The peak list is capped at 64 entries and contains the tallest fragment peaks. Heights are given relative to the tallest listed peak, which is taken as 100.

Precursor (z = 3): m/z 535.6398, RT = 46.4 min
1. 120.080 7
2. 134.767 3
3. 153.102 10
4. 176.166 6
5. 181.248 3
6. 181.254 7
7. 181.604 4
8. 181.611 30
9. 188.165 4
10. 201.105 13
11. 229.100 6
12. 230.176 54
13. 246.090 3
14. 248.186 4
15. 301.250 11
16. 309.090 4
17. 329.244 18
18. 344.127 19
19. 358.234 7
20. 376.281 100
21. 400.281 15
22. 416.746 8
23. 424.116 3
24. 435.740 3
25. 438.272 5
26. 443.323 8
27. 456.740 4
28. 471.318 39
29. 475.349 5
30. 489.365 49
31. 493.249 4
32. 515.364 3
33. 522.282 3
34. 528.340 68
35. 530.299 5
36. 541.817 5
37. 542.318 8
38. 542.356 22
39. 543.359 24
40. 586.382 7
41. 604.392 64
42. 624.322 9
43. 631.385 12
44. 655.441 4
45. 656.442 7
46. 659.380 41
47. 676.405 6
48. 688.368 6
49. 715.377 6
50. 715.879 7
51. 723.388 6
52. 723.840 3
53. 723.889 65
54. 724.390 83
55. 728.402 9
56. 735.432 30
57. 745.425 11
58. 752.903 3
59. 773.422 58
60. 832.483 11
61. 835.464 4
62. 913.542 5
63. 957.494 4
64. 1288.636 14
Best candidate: [TMT6plex]-VAAGMNPMDLK[TMT6plex] - very strong, 99%
Chemical formula: C64[13C]8H123N15[15N]2O19S2
Intensity explained: 51%
Bonds covered: 10 of 10
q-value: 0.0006
Protein's organism: Escherichia coli
Peak annotations:
301.250  a1
329.244  b1
376.281  y1
400.281  b2
416.746  y5^2
443.323  a3
471.318  b3
489.365  y2
528.340  b4
586.382  y3-18
604.392  y3
631.385  a5
659.380  b5
735.432  y4
745.425  a6
773.422  b6
832.483  y5

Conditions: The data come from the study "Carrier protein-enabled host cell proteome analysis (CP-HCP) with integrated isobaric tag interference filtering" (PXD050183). The biological source of the sample is Escherichia coli. Sample conditions: strain: DH5-alpha; material: cell lysate digest; medium: LB broth. The digestion used trypsin. Instrument: Orbitrap Fusion, HCD.